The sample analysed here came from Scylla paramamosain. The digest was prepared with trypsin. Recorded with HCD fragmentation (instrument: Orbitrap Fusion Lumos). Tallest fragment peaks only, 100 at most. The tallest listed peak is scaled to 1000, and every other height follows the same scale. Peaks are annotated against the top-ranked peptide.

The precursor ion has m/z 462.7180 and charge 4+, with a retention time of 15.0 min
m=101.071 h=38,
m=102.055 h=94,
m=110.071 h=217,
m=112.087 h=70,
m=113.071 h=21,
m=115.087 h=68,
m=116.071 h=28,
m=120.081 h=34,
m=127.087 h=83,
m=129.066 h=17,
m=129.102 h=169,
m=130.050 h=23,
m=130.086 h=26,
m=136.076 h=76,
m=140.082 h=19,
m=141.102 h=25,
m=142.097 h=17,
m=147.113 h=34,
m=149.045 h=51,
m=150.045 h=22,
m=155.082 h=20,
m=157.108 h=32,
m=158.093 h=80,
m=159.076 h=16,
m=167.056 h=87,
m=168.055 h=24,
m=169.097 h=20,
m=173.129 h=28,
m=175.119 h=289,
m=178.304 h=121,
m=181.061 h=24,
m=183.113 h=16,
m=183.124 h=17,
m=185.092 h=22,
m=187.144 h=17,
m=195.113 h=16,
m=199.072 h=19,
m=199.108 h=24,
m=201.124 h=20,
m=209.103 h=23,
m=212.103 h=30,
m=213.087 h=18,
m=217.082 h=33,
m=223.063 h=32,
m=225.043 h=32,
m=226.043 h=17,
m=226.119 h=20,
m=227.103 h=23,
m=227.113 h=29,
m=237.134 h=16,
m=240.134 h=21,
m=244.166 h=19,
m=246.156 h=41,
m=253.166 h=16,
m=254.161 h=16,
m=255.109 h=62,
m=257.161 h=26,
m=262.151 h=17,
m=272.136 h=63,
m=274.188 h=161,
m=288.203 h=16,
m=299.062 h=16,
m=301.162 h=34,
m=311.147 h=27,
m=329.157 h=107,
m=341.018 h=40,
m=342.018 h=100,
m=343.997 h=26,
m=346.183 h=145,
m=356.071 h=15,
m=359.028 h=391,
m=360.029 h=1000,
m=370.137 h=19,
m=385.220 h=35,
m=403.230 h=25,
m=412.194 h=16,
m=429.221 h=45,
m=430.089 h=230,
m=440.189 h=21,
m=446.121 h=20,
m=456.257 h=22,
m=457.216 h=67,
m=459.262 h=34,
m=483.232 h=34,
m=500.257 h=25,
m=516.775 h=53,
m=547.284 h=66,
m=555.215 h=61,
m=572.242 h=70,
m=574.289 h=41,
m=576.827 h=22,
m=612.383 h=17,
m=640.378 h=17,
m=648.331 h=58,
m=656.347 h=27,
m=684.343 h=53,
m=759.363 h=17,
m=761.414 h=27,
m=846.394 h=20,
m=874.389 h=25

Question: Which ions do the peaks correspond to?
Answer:
175.119,y1 +R
274.188,y2 +V
403.230,y3 +E
547.284,y5 +GS
648.331,y6 +T
761.414,y7 +L
459.262,y8++ +R
516.775,y9++ +D
574.289,y10++ +D
272.136,b2 +RD
329.157,b3 +G
457.216,b4 +Q
572.242,b5 +D
157.108,y1-H2O
158.093,y1-NH3
257.161,y2-NH3
385.220,y3-H2O
255.109,b2-NH3
311.147,b3-H2O
440.189,b4-NH3
555.215,b5-NH3
301.162,a3
429.221,a4
101.071,immonium Q
102.055,immonium E
112.087,immonium R-NH3

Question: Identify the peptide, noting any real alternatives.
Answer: RDGQDEDDRLTGSEVR
Assignment confidence: 99%